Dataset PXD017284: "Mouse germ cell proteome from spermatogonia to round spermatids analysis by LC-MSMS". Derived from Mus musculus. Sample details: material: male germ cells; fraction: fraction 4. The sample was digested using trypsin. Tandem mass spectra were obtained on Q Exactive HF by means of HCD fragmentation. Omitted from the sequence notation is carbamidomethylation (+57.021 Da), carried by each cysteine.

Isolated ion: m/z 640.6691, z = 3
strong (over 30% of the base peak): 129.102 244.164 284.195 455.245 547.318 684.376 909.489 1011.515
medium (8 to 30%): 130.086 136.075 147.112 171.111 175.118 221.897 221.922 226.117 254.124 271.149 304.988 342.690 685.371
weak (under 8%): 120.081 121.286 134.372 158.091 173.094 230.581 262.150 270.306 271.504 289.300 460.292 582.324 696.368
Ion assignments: b9+ at 1011.52, y6+ at 684.38, y5+ at 547.32, y8++ at 455.25, y8+ at 909.49, y1+ at 175.12, internal PQ at 226.12, y6++ at 342.69, b2-NH3+ at 254.12, b2+ at 271.15, y2+ at 262.15, b6+ at 696.37, y4+ at 460.29, y1-NH3+ at 158.09
Interpretation: NRPLSQSLDPQHSVVSR
Match confidence: near certain, 99%
PTMs: none; Elemental formula: C80H134N28O27; Calculated mass: 1918.9973 Da; Precursor mass error: -6.2 ppm; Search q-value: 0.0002; Source protein: Testis expressed gene 16 (Tex16, F6Z198); Protein positions: 796-812; Taxon: Mus musculus; Neutral mass: 1918.985 Da